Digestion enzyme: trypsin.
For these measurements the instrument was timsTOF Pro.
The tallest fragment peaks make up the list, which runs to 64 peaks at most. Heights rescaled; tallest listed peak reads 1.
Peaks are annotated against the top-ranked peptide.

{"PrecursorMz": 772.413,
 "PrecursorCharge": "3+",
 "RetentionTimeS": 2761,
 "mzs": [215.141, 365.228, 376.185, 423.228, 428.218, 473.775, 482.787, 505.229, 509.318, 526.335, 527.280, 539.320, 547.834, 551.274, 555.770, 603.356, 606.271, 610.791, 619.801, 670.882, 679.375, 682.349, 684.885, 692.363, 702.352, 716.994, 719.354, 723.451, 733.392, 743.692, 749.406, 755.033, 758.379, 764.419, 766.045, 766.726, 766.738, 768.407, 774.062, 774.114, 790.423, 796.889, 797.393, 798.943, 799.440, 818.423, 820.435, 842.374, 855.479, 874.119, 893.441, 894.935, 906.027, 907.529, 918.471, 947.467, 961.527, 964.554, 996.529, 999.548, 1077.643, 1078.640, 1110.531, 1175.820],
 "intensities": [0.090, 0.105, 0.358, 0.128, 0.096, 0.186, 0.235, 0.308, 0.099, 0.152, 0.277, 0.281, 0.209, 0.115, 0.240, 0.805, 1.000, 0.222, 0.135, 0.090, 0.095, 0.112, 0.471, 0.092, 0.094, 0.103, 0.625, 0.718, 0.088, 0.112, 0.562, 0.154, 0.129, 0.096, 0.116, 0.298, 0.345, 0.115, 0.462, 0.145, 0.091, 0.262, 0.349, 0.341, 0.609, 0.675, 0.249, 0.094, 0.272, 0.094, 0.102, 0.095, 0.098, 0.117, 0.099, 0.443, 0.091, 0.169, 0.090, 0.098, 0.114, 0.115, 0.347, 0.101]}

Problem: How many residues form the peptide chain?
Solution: 22 residues in total.

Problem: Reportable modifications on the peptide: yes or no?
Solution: Yes, the peptide is modified: deamidation on N20.

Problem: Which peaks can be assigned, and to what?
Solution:
mz,ion
215.141,int. TL
376.185,y4
473.775,b10-H2O++
482.787,b10++
505.229,y5
509.318,b5
539.320,b11++
555.770,y10++
603.356,b12++
606.271,y6
610.791,y11-H2O++
619.801,y11++
684.885,b13++
719.354,y7
723.451,b7
749.406,b14++
766.738,parent-NH3+++
790.423,b15-NH3++
796.889,y15++
797.393,y15++ isotope
798.943,b15++
799.440,b15++ isotope
818.423,y8
855.479,b16++
907.529,b9
947.467,y9
961.527,b18-H2O++
964.554,b10
1077.643,b11
1078.640,b11 isotope
1110.531,y10

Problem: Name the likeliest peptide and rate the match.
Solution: RPGVVTLPSGLQYEVITEGN[Deamidated]GK (prob. 90%)

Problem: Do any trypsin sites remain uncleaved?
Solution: None.

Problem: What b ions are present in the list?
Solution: b5, b7, b9, b10, b11, b12, b13, b14, b15 and b16.

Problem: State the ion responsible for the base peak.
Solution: The m/z 606.271 peak is y6, meaning the last 6 residues (TEGNGK), charge 1+.